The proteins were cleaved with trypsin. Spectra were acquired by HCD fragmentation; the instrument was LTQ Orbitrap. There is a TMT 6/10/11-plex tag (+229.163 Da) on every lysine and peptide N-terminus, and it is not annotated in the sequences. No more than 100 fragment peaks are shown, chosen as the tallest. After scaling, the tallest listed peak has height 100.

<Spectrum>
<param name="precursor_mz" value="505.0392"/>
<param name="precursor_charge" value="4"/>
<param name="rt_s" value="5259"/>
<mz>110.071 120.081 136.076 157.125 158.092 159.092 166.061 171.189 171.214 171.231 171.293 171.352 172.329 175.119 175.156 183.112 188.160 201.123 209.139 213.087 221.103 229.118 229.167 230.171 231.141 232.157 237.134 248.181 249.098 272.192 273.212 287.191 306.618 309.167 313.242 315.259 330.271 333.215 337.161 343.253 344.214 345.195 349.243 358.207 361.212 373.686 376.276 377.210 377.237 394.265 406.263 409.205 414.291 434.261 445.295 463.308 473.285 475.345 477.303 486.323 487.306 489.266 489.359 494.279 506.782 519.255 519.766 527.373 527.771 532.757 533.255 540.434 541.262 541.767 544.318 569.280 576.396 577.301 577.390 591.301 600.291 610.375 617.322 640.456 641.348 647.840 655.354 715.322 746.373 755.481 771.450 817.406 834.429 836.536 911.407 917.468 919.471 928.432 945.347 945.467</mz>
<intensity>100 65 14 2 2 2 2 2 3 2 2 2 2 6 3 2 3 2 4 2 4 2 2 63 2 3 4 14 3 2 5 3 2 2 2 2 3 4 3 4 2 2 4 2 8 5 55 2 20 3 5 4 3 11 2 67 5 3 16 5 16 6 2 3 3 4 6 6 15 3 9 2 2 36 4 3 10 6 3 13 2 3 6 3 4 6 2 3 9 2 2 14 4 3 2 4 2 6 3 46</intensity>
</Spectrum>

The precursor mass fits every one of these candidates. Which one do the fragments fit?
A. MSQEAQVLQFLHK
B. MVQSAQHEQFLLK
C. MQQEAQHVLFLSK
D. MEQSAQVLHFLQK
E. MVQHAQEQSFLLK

C; MQQEAQHVLFLSK.

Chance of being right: 99%
Interpreted peaks: 110.071 [imm H] | 120.081 [imm F] | 183.112 [int LS-H2O] | 201.123 [int LS] | 209.139 [int HV-CO] | 230.171 [intact tag] | 232.157 [y2++] | 237.134 [int HV] | 333.215 [a1] | 337.161 [int AQH] | 361.212 [b1] | 376.276 [y1] | 445.295 [y2-H2O] | 463.308 [y2] | 489.266 [b2] | 532.757 [b7-H2O++] | 533.255 [b7-NH3++] | 541.767 [b7++] | 576.396 [y3] | 591.301 [b8++] | 600.291 [b3-NH3] | 617.322 [b3] | 647.840 [b9++] | 746.373 [b4] | 817.406 [b5] | 836.536 [y5] | 917.468 [a6] | 928.432 [b6-NH3] | 945.467 [b6]
Further peaks fit a co-eluting peptide: LAILDSQAGQIR [z=3] - 175.119 [y1] | 414.291 [b2] | 473.285 [y4] | 527.373 [b3] | 544.318 [y5] | 640.456 [b4]